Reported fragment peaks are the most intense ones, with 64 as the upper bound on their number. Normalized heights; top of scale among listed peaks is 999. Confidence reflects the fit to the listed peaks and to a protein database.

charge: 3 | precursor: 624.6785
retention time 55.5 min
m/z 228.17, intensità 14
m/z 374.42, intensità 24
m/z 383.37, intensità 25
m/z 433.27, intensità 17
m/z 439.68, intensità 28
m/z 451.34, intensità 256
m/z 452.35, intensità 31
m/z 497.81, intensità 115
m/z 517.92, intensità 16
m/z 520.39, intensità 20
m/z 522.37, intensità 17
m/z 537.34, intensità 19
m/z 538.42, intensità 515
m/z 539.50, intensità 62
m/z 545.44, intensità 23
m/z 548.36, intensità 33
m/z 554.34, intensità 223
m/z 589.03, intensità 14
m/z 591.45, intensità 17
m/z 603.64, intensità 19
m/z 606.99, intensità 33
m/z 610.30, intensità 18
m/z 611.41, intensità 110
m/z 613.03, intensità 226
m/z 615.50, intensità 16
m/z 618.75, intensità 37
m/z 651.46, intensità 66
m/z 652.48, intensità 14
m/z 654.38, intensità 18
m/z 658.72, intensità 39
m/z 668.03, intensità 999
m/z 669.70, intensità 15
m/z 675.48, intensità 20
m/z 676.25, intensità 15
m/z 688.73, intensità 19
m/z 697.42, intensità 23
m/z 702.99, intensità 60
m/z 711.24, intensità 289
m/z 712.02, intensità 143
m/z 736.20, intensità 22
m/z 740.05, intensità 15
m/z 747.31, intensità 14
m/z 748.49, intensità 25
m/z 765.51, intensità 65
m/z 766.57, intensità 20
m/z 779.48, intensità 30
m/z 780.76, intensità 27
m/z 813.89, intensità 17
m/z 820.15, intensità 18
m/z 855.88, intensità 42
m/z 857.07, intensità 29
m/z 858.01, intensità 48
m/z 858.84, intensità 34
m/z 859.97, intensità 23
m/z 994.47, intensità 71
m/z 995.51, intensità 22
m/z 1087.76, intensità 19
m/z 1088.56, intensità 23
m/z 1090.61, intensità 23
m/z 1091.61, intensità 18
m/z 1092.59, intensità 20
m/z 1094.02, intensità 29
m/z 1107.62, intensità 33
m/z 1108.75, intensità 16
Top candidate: [+304.2071]-GGTSEEEINLSK[+304.2071]
Certainty: very high, 99%
Other possibilities: none found
Monoisotopic mass: 1871.0133 Da
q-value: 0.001
Species: Mus musculus
Order taken from the database: G1-E7
Peaks accounted for: y4++ (383.37), y1 (451.34), y1 isotope (452.35), b7++ (497.81), y2 (538.42), y2 isotope (539.50), b8-H2O++ (545.44), b8++ (554.34), b9++ (611.41), y3 (651.46), y3 isotope (652.48), b10++ (668.03), b11++ (711.24), y4-NH3 (748.49), y4 (765.51), y4 isotope (766.57), b7 (994.47), b7 isotope (995.51), b8 (1107.62), b8 isotope (1108.75)

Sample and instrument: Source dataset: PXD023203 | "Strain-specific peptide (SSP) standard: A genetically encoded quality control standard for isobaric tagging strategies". Sample: Mus musculus. Protease for the digest: trypsin. MS/MS on Orbitrap Eclipse, fragmentation by CID. Fragment masses are of low resolution, good to about 0.5 m/z.